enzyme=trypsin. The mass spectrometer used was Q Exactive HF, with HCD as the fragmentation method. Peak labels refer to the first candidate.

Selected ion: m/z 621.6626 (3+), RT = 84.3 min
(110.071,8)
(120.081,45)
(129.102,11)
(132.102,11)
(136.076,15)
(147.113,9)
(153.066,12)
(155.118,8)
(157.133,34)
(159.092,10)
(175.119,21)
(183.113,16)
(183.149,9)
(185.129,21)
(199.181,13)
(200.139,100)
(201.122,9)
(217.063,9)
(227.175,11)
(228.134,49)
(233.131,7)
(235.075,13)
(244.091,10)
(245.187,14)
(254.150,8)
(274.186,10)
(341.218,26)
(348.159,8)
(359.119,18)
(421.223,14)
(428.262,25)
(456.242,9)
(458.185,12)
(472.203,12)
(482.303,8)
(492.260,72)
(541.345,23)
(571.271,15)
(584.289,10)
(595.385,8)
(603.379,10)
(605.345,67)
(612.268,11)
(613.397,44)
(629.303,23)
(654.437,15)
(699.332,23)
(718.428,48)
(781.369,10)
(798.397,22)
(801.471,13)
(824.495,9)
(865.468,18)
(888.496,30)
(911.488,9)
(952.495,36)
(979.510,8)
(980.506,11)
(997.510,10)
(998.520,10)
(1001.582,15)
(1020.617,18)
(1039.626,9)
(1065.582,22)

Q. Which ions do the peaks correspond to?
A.
* 175.12 = y1 +R
* 274.19 = y2 +V
* 421.22 = y3 +M(ox)
* 492.26 = y4 +A
* 605.35 = y5 +L
* 718.43 = y6 +L
* 865.47 = y7 +M(ox)
* 952.50 = y8 +S
* 1065.58 = y9 +L
* 228.13 = b2 +NL
* 341.22 = b3 +I
* 456.24 = b4 +D
* 699.33 = b6 +QD
* 798.40 = b7 +V
* 911.49 = b8 +L
* 998.52 = b9 +S
* 428.26 = y4-CH4SO
* 541.35 = y5-CH4SO
* 888.50 = y8-CH4SO
* 1001.58 = y9-CH4SO
* 781.37 = b7-NH3
* 980.51 = b9-H2O
* 200.14 = a2
* 157.13 = int LA-CO
* 183.11 = int LS-H2O
* 185.13 = int LA
* 199.18 = int LI-CO
* 201.12 = int LS
* 217.06 = int SM(ox)-H2O
* 227.18 = int LI
* 235.08 = int SM(ox)
* 244.09 = int DQ
* 348.16 = int LSM(ox)
* 359.12 = int DQD
* 458.19 = int DQDV
* 472.20 = int IDQD

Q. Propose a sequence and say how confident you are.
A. {"NLIDQDVLSM(ox)LLAM(ox)VR": "99%"}